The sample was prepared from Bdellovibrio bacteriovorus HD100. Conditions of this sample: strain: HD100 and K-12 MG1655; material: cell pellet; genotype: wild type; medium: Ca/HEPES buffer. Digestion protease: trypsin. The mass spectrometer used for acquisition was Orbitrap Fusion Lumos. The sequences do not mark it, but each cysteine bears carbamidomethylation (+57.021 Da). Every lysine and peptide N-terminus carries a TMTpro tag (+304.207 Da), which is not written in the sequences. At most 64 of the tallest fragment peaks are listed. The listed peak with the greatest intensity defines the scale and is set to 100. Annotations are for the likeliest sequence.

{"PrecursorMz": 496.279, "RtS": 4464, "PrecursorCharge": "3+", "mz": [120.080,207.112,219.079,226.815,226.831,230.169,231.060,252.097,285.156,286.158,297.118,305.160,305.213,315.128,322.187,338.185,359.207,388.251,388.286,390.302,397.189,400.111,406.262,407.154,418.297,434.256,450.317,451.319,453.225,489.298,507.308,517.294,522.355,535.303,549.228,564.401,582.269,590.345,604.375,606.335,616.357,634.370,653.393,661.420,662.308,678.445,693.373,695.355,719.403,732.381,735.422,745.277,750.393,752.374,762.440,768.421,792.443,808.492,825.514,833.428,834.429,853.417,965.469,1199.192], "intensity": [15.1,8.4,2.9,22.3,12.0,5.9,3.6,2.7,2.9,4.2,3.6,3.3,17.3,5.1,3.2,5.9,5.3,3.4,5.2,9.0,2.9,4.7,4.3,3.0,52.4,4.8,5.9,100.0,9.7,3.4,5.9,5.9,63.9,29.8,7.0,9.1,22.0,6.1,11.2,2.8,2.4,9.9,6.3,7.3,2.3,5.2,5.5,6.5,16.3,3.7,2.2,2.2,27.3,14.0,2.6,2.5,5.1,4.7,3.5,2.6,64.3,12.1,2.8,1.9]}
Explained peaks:
ion	m/z
y(1) +K	451.319
y(2) +A	522.355
y(3) +M	653.393
y(4) +D	768.421
b(1) +L	418.297
b(2) +W	604.375
b(3) +D	719.403
b(4) +D	834.429
b(5) +M	965.469
a(1)	390.302
DD internal	231.060
cleaved tag	305.213
Call: LWDDMAK
Probability correct: 0.99
Modified residues: only the fixed ones | Formula: C55[13C]14H109N11[15N]4O18S | Matched intensity: 49% | Bond coverage: 6 of 6 | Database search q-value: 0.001 | Source protein: Hemolysin (yugS, Q6MQ43) | Observed mass: 1485.815 Da